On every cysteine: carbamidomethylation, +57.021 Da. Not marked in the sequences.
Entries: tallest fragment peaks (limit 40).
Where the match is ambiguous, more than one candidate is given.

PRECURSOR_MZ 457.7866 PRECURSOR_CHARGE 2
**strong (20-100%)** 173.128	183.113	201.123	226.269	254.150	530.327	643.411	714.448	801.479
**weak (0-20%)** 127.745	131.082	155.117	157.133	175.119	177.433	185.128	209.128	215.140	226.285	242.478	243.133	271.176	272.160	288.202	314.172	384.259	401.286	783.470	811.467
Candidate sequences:
- LSALELLR	99%
Calculated mass: 913.5597 Da
Intensity explained: 85%
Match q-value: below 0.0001
Protein: 1,4-alpha-glucan branching enzyme (CHLRE_10g444700v5, A0A2K3DAR1)
Position in protein: 37-44
Matched peaks: y7 (801.479), y6 (714.448), y4 (530.327), y5 (643.411), a2 (173.128), b3-H2O (254.150), b2 (201.123), b2-H2O (183.113), y3 (401.286), y1 (175.119), internal-AL-CO (157.133), y7-H2O (783.470), y2 (288.202), internal-LE (243.133), y2-NH3 (271.176), b3 (272.160), internal-AL (185.128), y3-NH3 (384.259), internal-ALE (314.172), internal-LE-CO (215.140)

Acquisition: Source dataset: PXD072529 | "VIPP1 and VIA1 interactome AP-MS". Species listed for the study: Synechocystis sp. PCC 6803 and Chlamydomonas reinhardtii. Experimental condition: extract: co-immunoprecipitation eluate, in-gel trypsin digest. Cleaved with trypsin. Fragmentation was done with HCD.